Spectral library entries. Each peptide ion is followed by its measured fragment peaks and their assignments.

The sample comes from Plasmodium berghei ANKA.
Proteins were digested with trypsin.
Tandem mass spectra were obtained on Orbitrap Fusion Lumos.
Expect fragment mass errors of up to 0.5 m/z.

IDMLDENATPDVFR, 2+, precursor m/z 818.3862
229.1 | 100 = b(2)
213.1 | 87
1164.3 | 86
633.2 | 81 = y(5)
1163.3 | 72 = y(10)
136.1 | 70
920.2 | 64
421.1 | 62 = y(3)
734.2 | 61 = y(6)
1048.3 | 60 = y(9)
1049.4 | 55
919.2 | 51 = y(8)
226.2 | 50
360.1 | 47 = b(3)
805.2 | 47 = y(7)
326.2 | 42
310.0 | 42
201.1 | 41 = a(2)
233.2 | 41
247.1 | 40
159.1 | 39
634.1 | 37 = y(5) isotope
806.3 | 37
175.1 | 37 = y(1)
735.2 | 36 = y(6) isotope
779.2 | 36
185.1 | 35
1031.5 | 35
1165.4 | 35
217.1 | 35
355.1 | 35
422.1 | 34
616.0 | 33
245.1 | 33
359.0 | 31
489.0 | 31
461.2 | 31
424.3 | 31
430.2 | 30
315.1 | 29
790.4 | 29
147.1 | 28
199.1 | 28
801.2 | 28
1030.4 | 27 = y(9)-H2O
186.1 | 27
558.2 | 27
327.1 | 27
1277.4 | 27
780.2 | 27
284.1 | 26
297.2 | 26
617.0 | 26
423.2 | 26
566.2 | 26
778.2 | 26
299.2 | 26
183.1 | 26
215.1 | 26
137.1 | 25
754.2 | 25
371.1 | 25
469.1 | 25
902.3 | 25 = b(8) or y(8)-NH3
Confidence: 99%